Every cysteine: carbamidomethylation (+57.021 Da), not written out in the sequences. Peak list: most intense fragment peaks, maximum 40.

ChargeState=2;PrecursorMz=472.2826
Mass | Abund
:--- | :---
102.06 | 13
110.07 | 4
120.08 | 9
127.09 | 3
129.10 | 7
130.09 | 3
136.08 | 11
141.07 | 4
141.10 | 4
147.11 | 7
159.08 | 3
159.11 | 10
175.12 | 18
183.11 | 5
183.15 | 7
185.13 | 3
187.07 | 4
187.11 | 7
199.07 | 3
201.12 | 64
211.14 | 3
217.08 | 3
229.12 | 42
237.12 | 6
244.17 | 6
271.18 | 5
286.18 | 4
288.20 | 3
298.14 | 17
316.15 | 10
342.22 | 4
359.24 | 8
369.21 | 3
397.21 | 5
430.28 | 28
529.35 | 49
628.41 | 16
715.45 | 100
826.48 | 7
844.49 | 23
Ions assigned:
mz,ion
102.06,imm(E)
159.11,int SV-CO
175.12,y1
185.13,int AL
187.11,int SV
199.07,int ES-H2O
201.12,a2
217.08,int ES
229.12,b2
271.18,y2-NH3
286.18,int SVV
288.20,y2
298.14,b3-H2O
316.15,b3
342.22,y3-NH3
359.24,y3
397.21,b4-H2O
430.28,y4
529.35,y5
628.41,y6
715.45,y7
826.48,y8-H2O
844.49,y8
ID: VESVVAALR
How sure: firm, 99%
Modified residues: none
Elemental formula: C41H74N12O13
Calculated monoisotopic mass: 942.5498 Da
Backbone bonds with an ion: 8 of 8
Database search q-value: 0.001
Observed mass: 942.551 Da
Stretches of unproven order: none

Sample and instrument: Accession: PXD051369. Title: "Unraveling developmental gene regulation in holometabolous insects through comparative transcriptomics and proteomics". organism=Bombyx mori. Recorded for this sample: material: whole animal; time: egg, freshly laid (white); stage: egg. The peptides result from digestion with trypsin. Setup: Orbitrap Exploris 480, HCD.